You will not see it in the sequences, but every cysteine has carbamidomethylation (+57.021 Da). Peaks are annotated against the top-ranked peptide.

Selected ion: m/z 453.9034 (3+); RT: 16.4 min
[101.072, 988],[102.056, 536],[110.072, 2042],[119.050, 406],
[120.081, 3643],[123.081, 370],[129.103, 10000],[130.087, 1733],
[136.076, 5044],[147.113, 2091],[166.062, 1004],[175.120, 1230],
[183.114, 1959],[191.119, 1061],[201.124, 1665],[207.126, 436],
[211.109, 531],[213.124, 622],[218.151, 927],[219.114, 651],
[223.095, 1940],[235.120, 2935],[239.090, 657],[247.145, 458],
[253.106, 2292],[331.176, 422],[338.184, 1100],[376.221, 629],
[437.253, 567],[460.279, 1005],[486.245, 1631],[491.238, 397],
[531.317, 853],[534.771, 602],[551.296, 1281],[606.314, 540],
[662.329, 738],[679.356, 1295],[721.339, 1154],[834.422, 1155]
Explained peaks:
147.11 y1 +K
218.15 y2 +A
376.22 y4 +SA
606.31 y6 +TE
721.34 y7 +D
834.42 y8 +L
486.25 y9²⁺ +H
534.77 y10²⁺ +P
129.10 y1-H2O
130.09 y1-NH3
201.12 y2-NH3
102.06 immonium E
110.07 immonium H
136.08 immonium Y
Proposed peptide: YKPHLDTESAAK
Probability: 0.99
PTMs: none | Elemental formula: C60H94N16O20 | Theoretical neutral mass: 1358.6830 Da | Precursor error: +3.9 ppm | Share of listed intensity explained: 51% | Cleavages seen: 8 of 11 | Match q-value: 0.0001 | Protein: Exported protein (KsCSTR_03850, Q1PXV0) | Taxon: Kuenenia stuttgartiensis

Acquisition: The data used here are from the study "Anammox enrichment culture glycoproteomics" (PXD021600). The study covers Candidatus Kuenenia stuttgartensis and Candidatus Brocadia sapporoensis. Recorded for this sample: material: enrichment culture biomass. Enzyme used for proteolysis: trypsin. Spectra were recorded on Q Exactive using HCD fragmentation.